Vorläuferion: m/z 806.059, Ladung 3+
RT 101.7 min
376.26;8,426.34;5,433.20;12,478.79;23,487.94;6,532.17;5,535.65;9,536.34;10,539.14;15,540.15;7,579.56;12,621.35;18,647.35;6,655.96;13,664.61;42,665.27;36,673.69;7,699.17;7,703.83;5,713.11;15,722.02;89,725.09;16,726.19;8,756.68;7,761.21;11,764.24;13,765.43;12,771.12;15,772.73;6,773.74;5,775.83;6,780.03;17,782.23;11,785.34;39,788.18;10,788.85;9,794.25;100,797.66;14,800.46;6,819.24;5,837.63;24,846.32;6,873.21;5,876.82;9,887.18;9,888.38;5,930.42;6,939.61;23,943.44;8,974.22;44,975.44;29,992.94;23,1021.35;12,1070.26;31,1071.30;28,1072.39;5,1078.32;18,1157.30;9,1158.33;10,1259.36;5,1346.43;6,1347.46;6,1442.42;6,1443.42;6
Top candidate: (tmt)-LGSPDSTSPSTSPTFWNYSR
Match confidence: 99%
Not ruled out: -
Mods: a TMT 6/10/11-plex tag on the N-terminus
Share of listed intensity explained: 38%
Bonds covered: 11 of 19
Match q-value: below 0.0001
Species: Mus musculus
Marked peaks:
* 535.65 = y8^2
* 539.14 = y4
* 540.15 = y4 M+1
* 579.56 = b10^2
* 621.35 = b11-H2O^2 or y10-NH3^2
* 699.17 = b5
* 722.02 = b13^2 or y12^2
* 725.09 = y5
* 726.19 = y5 M+1
* 772.73 = b14^2
* 846.32 = b15^2
* 887.18 = b7
* 888.38 = b7 M+1
* 930.42 = b16-H2O^2
* 939.61 = b16^2
* 974.22 = b8
* 1070.26 = y8
* 1078.32 = b18^2
* 1157.30 = y9
* 1158.33 = b10
* 1259.36 = b11
* 1346.43 = b12
* 1347.46 = b12 M+1
* 1442.42 = y12
* 1443.42 = b13

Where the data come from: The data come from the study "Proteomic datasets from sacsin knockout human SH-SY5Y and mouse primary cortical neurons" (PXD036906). Organism of origin: Mus musculus. Proteins were proteolysed with trypsin. Peptides were fragmented with CID. Low-resolution MS/MS; allow 0.5 m/z on fragment masses.